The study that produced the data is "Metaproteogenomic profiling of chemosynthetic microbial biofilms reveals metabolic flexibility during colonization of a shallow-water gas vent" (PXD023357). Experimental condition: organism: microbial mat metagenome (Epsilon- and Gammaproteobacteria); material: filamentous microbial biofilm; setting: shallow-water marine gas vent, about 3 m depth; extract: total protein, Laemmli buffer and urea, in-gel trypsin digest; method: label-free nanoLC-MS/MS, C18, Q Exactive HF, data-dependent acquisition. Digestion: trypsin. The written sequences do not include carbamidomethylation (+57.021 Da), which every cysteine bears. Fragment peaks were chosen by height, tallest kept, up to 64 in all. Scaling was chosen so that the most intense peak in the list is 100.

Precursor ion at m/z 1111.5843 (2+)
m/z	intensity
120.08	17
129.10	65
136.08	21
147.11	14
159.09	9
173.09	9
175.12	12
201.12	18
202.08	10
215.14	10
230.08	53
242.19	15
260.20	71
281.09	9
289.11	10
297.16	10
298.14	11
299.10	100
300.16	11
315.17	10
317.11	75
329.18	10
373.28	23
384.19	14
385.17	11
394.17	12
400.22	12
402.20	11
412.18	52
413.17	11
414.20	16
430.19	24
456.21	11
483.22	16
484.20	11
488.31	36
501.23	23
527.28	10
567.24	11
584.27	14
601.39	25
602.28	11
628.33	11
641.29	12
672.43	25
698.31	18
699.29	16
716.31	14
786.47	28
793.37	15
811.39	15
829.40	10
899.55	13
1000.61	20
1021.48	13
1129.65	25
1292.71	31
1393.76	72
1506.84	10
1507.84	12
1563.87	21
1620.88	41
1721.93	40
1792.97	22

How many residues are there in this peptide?
The peptide is 21 residues long.

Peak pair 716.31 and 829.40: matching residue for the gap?
The spacing of 113.09 matches leucine or isoleucine (L/I), whose residue mass is 113.08.

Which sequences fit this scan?
DNSLATGGITYETLKALNVEL - 99%

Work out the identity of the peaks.
y(7) = 786.47, y(8) = 899.55, y(9) = 1000.61, y(10) = 1129.65, y(11) = 1292.71, y(12) = 1393.76, y(13) = 1506.84, y(14) = 1563.87, y(15) = 1620.88, y(16) = 1721.93, y(17) = 1792.97, b(2) = 230.08, b(3) = 317.11, b(4) = 430.19, b(5) = 501.23, b(6) = 602.28, b(8) = 716.31, b(9) = 829.40, b(3)-H2O = 299.10, b(4)-H2O = 412.18, b(4)-NH3 = 413.17, b(5)-H2O = 483.22, b(5)-NH3 = 484.20, b(6)-H2O = 584.27, b(7)-H2O = 641.29, b(8)-H2O = 698.31, b(8)-NH3 = 699.29, b(9)-H2O = 811.39, a(2) = 202.08, a(3) = 289.11, a(4) = 402.20, int AT = 173.09, int SL = 201.12, int IT = 215.14, int LK = 242.19, int NSL-H2O = 297.16, int NSL = 315.17, int TGGI = 329.18, Y immonium = 136.08, y(13) M+1 = 1507.84

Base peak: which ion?
What appears at m/z 299.10 is b(3)-H2O, namely the first 3 residues (DNS), charge 1+ after loss of water.

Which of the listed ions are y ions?
y7, y8, y9, y10, y11, y12, y13, y14, y15, y16 and y17.

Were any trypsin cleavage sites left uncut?
1 missed, following K15.

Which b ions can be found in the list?
b2, b3, b4, b5, b6, b8 and b9.